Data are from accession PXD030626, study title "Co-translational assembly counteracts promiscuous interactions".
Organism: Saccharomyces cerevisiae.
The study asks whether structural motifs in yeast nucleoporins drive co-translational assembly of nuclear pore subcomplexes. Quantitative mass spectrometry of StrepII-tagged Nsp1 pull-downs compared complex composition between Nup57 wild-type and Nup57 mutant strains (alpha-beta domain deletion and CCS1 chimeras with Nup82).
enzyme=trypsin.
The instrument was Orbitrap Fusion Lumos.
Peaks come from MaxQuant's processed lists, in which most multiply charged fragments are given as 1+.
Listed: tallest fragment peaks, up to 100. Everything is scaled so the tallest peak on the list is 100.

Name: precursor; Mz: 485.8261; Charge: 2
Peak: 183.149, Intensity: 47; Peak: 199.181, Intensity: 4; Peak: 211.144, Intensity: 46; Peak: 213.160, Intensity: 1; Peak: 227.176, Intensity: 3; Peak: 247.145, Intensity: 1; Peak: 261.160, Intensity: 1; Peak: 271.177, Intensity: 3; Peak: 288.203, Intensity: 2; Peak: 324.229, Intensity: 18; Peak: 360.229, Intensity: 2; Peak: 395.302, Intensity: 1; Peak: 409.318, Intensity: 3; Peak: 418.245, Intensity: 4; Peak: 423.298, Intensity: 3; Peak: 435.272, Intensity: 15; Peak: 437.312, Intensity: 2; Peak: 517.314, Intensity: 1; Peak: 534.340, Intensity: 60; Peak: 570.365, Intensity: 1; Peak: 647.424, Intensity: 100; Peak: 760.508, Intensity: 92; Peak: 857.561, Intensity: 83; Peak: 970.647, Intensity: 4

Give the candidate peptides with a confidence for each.
LPLIVFLR
Confidence: firm

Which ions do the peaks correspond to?
183.149 is a2+, 199.181 is internal LI-CO, 211.144 is b2+, 213.160 is internal IV, 227.176 is internal LI, 247.145 is internal VF, 261.160 is internal FL, 271.177 is y2-NH3+, 288.203 is y2+, 324.229 is b3+, 360.229 is internal IVF, 409.318 is a4+, 418.245 is y3-NH3+, 423.298 is internal PLIV, 435.272 is y3+, 437.312 is b4+, 517.314 is y4-NH3+, 534.340 is y4+, 570.365 is internal PLIVF, 647.424 is y5+, 760.508 is y6+, 857.561 is y7+, 970.647 is precursor+

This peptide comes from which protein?
Small ribosomal subunit protein eS4B (RPS4B, P0CX36), residues 42 to 49.

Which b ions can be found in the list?
b2, b3 and b4.

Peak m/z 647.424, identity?
The peak at m/z 647.424 is y5+: the last 5 residues (IVFLR), charge 1+.

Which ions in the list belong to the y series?
y2, y3, y4, y5, y6 and y7.